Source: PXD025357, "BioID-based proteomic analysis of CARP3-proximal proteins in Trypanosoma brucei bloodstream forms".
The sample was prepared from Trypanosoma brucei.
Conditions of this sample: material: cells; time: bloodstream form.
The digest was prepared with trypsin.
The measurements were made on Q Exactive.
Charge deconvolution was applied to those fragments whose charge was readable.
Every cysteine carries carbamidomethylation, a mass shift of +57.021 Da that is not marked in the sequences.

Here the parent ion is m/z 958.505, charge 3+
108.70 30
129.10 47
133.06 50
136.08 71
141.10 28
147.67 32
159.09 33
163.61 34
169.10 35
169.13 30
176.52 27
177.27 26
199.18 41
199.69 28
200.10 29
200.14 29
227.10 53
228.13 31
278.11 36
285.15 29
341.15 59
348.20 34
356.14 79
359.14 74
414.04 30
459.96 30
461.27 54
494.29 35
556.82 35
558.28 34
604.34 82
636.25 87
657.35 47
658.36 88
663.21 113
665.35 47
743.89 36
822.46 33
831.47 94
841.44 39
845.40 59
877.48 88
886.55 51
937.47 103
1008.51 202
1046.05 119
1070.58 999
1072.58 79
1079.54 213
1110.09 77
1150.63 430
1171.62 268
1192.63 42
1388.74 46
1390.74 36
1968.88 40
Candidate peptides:
1. EDPSLLKPLHPEEPVLAADVVYSAQR [0.90]
Matched intensity: 23%; Cleavages seen: 8 of 25; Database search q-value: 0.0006; Protein match: Glycerol-3-phosphate dehydrogenase (Tb11.02.5280, Q384S7); Protein's organism: Trypanosoma brucei; Stretches of unproven order: E1-L6, P8-E13, P14-V15, V20-R26
Peak identities: 136.08: immonium Y, 348.20: int(PLH), 356.14: int(PEE), 665.35: int(PEEPVL), 822.46: y7, 841.44: b15++, 937.47: y8, 1008.51: y9, 1046.05: y19++, 1079.54: y10, 1110.09: y20++, 1192.63: y11, 1388.74: y13